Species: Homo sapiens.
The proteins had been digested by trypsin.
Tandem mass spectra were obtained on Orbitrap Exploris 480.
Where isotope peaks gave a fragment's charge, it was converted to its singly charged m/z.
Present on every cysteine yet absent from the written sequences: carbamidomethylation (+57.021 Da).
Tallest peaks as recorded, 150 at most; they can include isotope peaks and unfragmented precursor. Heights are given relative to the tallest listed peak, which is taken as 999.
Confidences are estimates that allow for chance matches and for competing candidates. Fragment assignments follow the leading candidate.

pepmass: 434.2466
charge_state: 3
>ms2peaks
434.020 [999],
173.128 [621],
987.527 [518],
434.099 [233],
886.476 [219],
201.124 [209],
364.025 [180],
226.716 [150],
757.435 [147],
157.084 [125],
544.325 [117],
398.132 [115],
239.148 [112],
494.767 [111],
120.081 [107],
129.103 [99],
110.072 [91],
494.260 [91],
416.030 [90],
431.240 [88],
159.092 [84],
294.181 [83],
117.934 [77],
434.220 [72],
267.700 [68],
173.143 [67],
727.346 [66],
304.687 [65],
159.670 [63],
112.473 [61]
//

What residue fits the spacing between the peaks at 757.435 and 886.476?
For a gap of 129.041, the match is glutamate (E), with residue mass 129.043.

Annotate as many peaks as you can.
294.181: y2+ +FK, 431.240: y3+ +H, 544.325: y4+ +L, 757.435: y6+ +NV, 886.476: y7+ +E, 987.527: y8+ +T, 494.260: y8++, 201.124: b2+ +IS, 129.103: y1-H2O+, 173.128: a2+, 110.072: imm H, 120.081: imm F

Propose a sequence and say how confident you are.
1. ISITENVLHFK: 99%